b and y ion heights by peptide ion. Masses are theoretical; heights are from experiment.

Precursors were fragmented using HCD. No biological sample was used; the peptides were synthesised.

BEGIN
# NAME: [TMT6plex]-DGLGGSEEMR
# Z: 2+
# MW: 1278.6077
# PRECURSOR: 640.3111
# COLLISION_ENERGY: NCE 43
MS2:
(175.119, 78) "y1"
(306.159, 100) "y2"
(345.197, 44) "b1"
(402.219, 29) "b2"
(435.202, 20) "y3"
(515.303, 25) "b3"
(564.245, 3) "y4"
(572.324, 16) "b4"
(629.346, 26) "b5"
(651.277, 3) "y5"
(708.298, 5) "y6"
(716.378, 26) "b6"
(765.320, 15) "y7"
(845.420, 30) "b7"
(878.404, 4) "y8"
(935.425, 54) "y9"
(974.463, 20) "b8"
END

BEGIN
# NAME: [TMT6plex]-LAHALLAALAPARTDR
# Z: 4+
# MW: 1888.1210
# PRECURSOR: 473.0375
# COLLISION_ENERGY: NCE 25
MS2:
(175.119, 8) "y1"
(276.179, 54) "b3(2+)"
(311.697, 78) "b4(2+)"
(343.254, 1) "b1"
(358.196, 2) "y6(2+)"
(368.239, 58) "b5(2+)"
(385.560, 2) "y11(3+)"
(393.714, 5) "y7(2+)"
(414.291, 10) "b2"
(424.781, 26) "b6(2+)"
(450.257, 14) "y8(2+)"
(460.300, 14) "b7(2+)"
(485.775, 37) "y9(2+)"
(495.819, 8) "b8(2+)"
(521.294, 100) "y10(2+)"
(551.350, 14) "b3"
(552.361, 5) "b9(2+)"
(577.836, 97) "y11(2+)"
(622.387, 10) "b4"
(634.378, 44) "y12(2+)"
(669.896, 21) "y13(2+)"
(715.385, 1) "y6"
(735.471, 4) "b5"
END

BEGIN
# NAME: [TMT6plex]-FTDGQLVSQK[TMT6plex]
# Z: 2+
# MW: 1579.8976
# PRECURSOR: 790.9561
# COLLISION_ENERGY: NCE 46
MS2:
(376.276, 47) "y1"
(377.239, 67) "b1"
(478.286, 23) "b2"
(504.334, 18) "y2"
(591.366, 37) "y3"
(593.313, 100) "b3"
(650.335, 33) "b4"
(690.435, 12) "y4"
(778.393, 86) "b5"
(803.519, 4) "y5"
(891.477, 22) "b6"
(988.599, 4) "y7"
(990.546, 5) "b7"
END

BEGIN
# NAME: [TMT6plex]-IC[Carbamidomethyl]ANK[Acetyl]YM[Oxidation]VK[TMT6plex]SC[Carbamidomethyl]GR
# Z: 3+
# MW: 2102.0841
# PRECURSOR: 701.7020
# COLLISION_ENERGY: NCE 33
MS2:
(175.119, 38) "y1"
(232.140, 19) "y2"
(343.254, 77) "b1"
(392.171, 18) "y3"
(418.734, 16) "y5(2+)"
(429.739, 100) "b5(2+)"
(468.268, 24) "y6(2+)"
(479.203, 32) "y4"
(503.285, 29) "b2"
(511.271, 11) "b6(2+)"
(574.322, 19) "b3"
(623.318, 7) "y8(2+)"
(688.365, 40) "b4"
(765.392, 7) "y10(2+)"
(800.910, 13) "y11(2+)"
(812.951, 18) "b9(2+)"
(836.461, 19) "y5"
(856.467, 8) "b10(2+)"
(858.471, 51) "b5"
(880.926, 36) "y12(2+)"
(935.529, 12) "y6"
(964.993, 19) "b12(2+)"
(1021.534, 12) "b6"
END

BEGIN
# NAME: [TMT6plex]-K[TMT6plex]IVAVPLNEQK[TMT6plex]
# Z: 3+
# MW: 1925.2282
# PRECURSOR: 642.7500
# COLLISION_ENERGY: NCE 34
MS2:
(294.218, 4) "b1(2+)"
(350.760, 11) "b2(2+)"
(374.214, 2) "y4(2+)"
(376.276, 15) "y1"
(400.294, 36) "b3(2+)"
(430.756, 1) "y5(2+)"
(435.812, 96) "b4(2+)"
(479.282, 29) "y6(2+)"
(485.347, 100) "b5(2+)"
(504.334, 18) "y2"
(528.816, 2) "y7(2+)"
(533.873, 5) "b6(2+)"
(587.428, 5) "b1"
(590.415, 10) "b7(2+)"
(633.377, 11) "y3"
(647.437, 5) "b8(2+)"
(700.512, 3) "b2"
(711.958, 4) "b9(2+)"
(747.420, 26) "y4"
(775.987, 1) "b10(2+)"
(799.581, 6) "b3"
(860.504, 8) "y5"
(870.618, 17) "b4"
(957.557, 38) "y6"
(969.686, 19) "b5"
(1056.625, 2) "y7"
(1127.662, 2) "y8"
(1179.823, 1) "b7"
END

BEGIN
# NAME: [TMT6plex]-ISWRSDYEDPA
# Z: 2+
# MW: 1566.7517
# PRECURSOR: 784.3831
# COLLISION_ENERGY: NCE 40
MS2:
(187.108, 65) "y2"
(302.135, 5) "y3"
(343.254, 30) "b1"
(430.286, 28) "b2"
(487.766, 100) "b6(2+)"
(569.298, 7) "b7(2+)"
(616.366, 16) "b3"
(633.819, 28) "b8(2+)"
(691.333, 66) "b9(2+)"
(772.467, 2) "b4"
(859.499, 1) "b5"
(952.401, 3) "y8"
(974.526, 8) "b6"
(1225.512, 17) "y10"
(1266.632, 2) "b8"
(1381.659, 4) "b9"
END

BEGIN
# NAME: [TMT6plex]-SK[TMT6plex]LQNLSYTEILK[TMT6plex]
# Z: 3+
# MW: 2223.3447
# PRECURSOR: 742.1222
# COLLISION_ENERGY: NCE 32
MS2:
(317.202, 5) "b1"
(337.734, 10) "b2(2+)"
(376.276, 53) "y1"
(394.276, 12) "b3(2+)"
(458.305, 39) "b4(2+)"
(489.360, 50) "y2"
(515.326, 100) "b5(2+)"
(571.869, 44) "b6(2+)"
(602.444, 27) "y3"
(615.385, 56) "b7(2+)"
(674.460, 5) "b2"
(696.916, 14) "b8(2+)"
(731.486, 16) "y4"
(747.440, 14) "b9(2+)"
END